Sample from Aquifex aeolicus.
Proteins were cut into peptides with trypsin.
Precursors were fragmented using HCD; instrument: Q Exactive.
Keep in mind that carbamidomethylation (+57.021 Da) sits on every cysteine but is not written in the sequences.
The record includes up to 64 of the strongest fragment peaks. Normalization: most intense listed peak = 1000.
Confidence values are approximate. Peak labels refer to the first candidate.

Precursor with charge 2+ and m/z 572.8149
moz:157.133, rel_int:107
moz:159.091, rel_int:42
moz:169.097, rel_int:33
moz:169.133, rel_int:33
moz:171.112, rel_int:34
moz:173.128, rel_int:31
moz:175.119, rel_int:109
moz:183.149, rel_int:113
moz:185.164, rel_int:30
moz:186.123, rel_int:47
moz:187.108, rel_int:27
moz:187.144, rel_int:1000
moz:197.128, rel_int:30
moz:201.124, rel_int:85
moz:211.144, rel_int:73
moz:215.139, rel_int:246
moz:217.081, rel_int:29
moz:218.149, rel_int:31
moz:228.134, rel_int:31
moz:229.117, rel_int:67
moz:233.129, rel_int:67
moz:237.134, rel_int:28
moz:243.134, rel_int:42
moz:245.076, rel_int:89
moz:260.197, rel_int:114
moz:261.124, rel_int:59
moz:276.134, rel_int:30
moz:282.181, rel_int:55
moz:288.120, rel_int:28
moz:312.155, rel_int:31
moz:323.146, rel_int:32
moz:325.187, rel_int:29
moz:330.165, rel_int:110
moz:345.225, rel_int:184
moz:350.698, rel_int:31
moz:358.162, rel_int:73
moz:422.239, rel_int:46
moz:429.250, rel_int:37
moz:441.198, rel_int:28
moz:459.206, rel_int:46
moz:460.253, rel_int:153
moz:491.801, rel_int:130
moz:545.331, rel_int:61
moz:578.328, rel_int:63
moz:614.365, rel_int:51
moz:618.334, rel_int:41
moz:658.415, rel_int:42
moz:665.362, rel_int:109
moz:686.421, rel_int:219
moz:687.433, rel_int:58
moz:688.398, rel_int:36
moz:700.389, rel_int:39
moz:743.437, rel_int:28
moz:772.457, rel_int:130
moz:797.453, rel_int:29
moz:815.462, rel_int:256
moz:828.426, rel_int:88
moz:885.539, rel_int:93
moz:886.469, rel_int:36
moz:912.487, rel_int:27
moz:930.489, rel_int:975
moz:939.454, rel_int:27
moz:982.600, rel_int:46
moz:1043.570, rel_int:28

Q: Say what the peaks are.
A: 175.119 is y1; 345.225 is y3; 460.253 is y4; 686.421 is y6; 815.462 is y7; 930.489 is y8; 1043.570 is y9; 215.139 is b2; 330.165 is b3; 459.206 is b4; 797.453 is y7-H2O; 912.487 is y8-H2O; 197.128 is b2-H2O; 312.155 is b3-H2O; 441.198 is b4-H2O; 187.144 is a2; 171.112 is internal-AV; 201.124 is internal-LD-CO; 217.081 is internal-DE-CO; 229.117 is internal-LD; 243.134 is internal-EL; 245.076 is internal-DE; 358.162 is internal-LDE

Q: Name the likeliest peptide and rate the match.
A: TLDELIDAVR
Conf.: secure, 99%